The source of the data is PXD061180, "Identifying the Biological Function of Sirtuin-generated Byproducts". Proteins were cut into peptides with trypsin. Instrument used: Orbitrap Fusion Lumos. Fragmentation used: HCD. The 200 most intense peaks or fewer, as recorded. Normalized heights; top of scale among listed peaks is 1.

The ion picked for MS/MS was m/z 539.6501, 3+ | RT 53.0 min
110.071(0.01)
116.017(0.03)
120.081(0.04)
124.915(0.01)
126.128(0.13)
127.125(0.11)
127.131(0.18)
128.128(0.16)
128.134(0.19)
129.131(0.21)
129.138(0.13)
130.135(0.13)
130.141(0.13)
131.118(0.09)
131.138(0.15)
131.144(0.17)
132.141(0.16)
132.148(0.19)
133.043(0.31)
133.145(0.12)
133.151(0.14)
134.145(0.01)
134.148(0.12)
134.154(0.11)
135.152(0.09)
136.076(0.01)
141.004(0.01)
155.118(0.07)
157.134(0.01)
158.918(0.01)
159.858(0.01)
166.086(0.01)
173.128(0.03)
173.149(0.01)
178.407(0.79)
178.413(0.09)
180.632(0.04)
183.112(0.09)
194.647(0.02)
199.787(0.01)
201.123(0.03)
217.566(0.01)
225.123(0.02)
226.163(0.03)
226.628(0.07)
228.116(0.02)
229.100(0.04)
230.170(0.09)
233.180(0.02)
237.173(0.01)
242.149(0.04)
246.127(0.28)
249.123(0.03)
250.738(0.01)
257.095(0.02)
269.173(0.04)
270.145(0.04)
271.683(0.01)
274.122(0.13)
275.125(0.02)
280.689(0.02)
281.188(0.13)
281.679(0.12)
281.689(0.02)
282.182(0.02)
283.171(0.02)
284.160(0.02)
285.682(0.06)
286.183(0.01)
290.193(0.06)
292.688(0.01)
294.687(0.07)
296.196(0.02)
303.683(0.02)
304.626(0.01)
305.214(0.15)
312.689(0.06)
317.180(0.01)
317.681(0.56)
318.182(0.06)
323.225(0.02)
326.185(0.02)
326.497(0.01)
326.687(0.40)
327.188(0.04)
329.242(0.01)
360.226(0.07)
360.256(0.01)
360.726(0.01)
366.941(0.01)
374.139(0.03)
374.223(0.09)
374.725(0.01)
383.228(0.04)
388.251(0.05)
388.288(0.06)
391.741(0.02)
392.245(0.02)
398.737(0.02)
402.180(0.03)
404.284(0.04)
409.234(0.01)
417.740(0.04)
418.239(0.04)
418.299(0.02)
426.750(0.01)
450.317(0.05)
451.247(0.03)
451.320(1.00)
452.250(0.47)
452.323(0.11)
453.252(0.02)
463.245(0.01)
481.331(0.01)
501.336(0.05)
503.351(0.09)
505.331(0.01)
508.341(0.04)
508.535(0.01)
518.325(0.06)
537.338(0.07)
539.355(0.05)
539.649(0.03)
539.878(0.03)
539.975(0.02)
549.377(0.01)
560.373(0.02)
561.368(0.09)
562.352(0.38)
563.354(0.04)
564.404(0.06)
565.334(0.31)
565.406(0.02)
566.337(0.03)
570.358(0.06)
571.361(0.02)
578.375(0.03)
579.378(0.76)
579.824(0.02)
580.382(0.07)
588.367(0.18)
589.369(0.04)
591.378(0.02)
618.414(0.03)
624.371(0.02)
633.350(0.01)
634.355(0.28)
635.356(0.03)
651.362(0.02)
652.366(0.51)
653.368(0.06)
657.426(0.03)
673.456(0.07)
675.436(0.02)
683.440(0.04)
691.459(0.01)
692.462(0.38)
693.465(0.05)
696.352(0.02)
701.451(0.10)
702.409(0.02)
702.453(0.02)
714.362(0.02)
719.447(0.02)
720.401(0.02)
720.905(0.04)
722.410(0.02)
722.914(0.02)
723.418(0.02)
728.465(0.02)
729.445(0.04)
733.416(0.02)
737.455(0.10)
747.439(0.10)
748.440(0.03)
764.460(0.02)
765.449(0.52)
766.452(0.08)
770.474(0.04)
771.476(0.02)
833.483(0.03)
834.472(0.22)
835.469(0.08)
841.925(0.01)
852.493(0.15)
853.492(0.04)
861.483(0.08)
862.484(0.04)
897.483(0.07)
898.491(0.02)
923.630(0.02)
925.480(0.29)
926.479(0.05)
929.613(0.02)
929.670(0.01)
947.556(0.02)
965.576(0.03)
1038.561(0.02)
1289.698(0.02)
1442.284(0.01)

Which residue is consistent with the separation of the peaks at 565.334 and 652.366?
Peak-to-peak difference 87.032; matches serine (S), residue mass 87.032.

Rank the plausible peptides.
[+304.2071]-M[+15.9949]ISLC[+57.0215]LQK[+304.2071] [very high, 99%]

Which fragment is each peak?
126.13  tag reporter
127.13  tag reporter
127.13  tag reporter
128.13  tag reporter
128.13  tag reporter
129.13  tag reporter
129.14  tag reporter
130.14  tag reporter
130.14  tag reporter
131.14  tag reporter
131.14  tag reporter
132.14  tag reporter
132.15  tag reporter
133.04  imm(C(cam))
133.15  tag reporter
133.15  tag reporter
134.15  tag reporter
134.15  tag reporter
134.15  tag reporter
135.15  tag reporter
173.13  IS-CO internal
183.11  IS-H2O internal
201.12  IS internal
226.16  y1^2
242.15  LQ internal
246.13  LC[+57.0215]-CO internal
274.12  LC[+57.0215] internal
275.13  LC[+57.0215] internal M+1
281.68  y2-NH3^2
282.18  y2-NH3^2 M+1
290.19  y2^2
305.21  cleaved tag
402.18  C[+57.0215]LQ internal
418.24  y4-NH3^2
426.75  y4^2
451.32  y1
452.25  b1
452.32  y1 M+1
453.25  b1 M+1
501.34  b2-CH4SO
537.34  a2
539.65  precursor^3
561.37  y2-H2O
562.35  y2-NH3
563.35  y2-NH3 M+1
565.33  b2
566.34  b2 M+1
579.38  y2
580.38  y2 M+1
588.37  b3-CH4SO
589.37  b3-CH4SO M+1
624.37  a3
634.36  b3-H2O
635.36  b3-H2O M+1
652.37  b3
653.37  b3 M+1
675.44  y3-NH3
692.46  y3
693.47  y3 M+1
701.45  b4-CH4SO
702.45  b4-CH4SO M+1
737.46  a4
747.44  b4-H2O
748.44  b4-H2O M+1
765.45  b4
766.45  b4 M+1
852.49  y4
853.49  y4 M+1
861.48  b5-CH4SO
862.48  b5-CH4SO M+1
897.48  a5
898.49  a5 M+1
925.48  b5
926.48  b5 M+1
965.58  y5
1038.56  b6

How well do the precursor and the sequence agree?
We calculate m/z 539.6502, so the error is -0.1 ppm.

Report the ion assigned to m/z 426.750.
The ion at m/z 426.750 is y4^2, corresponding to the last 4 residues (CLQK), charge 2+.

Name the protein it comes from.
Serine/threonine-protein kinase OSR1 (OXSR1, O95747), residues 267 to 274.

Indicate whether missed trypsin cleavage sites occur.
No.